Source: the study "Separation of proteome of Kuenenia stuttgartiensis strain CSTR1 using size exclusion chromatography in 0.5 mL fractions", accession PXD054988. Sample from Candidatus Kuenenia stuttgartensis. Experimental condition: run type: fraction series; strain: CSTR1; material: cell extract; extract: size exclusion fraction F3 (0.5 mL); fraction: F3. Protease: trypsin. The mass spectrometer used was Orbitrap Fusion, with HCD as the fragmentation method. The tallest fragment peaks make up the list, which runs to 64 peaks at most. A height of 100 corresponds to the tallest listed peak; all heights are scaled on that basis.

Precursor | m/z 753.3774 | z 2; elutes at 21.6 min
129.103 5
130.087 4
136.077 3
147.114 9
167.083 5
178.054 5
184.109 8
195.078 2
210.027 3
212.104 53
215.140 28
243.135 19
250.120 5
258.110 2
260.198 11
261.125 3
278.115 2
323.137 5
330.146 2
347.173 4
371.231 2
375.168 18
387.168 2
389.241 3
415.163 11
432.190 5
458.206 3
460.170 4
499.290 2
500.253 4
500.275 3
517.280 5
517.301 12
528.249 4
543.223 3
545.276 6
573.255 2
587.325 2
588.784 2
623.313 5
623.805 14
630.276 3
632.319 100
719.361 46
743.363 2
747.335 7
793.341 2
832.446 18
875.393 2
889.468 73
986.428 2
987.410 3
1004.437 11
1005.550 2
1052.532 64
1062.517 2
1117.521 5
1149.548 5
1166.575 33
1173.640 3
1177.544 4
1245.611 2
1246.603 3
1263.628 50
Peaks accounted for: 129.10 is y1-H2O, 130.09 is y1-NH3, 136.08 is Imm-Y, 147.11 is y1, 184.11 is int PN-CO, 212.10 is int PN, 215.14 is a2, 243.14 is b2, 250.12 is int NY-CO, 258.11 is int QE, 260.20 is y2, 278.12 is int NY, 371.23 is y3-H2O, 375.17 is int PNY, 389.24 is y3, 432.19 is int PNYG, 460.17 is int SDQE, 499.29 is y4-H2O, 500.28 is y4-NH3, 517.30 is y4, 545.28 is int PNYGL, 623.31 is y11-H2O^2, 623.81 is y11-NH3^2, 719.36 is y6, 832.45 is y7, 889.47 is y8, 1052.53 is y9, 1117.52 is b10, 1149.55 is y10-NH3, 1166.58 is y10, 1245.61 is y11-H2O, 1246.60 is y11-NH3, 1263.63 is y11
Top candidate: IEPNYGLSDQEIK [high]
Modified residues: none | Error: -0.5 ppm | Bonds covered: 10 of 12 | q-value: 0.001 | From protein: Putative (Tetraheme) protein (KsCSTR_07920, A0A6G7GL72) | Protein positions: 472-484 | Organism: Kuenenia stuttgartiensis | Order not fixed by the main ion series: I1-E2, S8-D9